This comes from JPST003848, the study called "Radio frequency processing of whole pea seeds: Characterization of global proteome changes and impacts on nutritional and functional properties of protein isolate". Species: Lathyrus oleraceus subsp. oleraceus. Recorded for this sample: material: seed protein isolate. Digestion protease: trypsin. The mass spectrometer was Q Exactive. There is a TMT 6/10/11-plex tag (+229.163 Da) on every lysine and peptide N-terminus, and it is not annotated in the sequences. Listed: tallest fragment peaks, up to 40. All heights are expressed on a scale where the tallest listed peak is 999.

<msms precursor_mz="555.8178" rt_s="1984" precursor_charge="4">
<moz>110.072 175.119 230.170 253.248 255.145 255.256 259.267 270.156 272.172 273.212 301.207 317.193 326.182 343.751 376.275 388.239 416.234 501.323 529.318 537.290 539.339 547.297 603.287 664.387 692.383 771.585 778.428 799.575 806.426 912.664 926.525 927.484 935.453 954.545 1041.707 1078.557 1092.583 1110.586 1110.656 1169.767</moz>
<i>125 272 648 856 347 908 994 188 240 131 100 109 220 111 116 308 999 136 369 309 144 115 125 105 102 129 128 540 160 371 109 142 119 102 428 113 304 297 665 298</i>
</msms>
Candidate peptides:
1. KVLLEQQEQEPQHR (confidence 99%)
Formula: C91[13C]8H164N26[15N]2O29
Mass error: -0.3 ppm
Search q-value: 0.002
Observed mass: 2219.242 Da
Cleavage: one end was not made by the enzyme
Stretches of unproven order: K1-V2, Q7-E10, P11-H13
Fragment annotation:
110.072 imm H
175.119 y1
230.170 tag ion
343.751 b2(2+)
537.290 y4
771.585 a3
799.575 b3
912.664 b4
1041.707 b5
1169.767 b6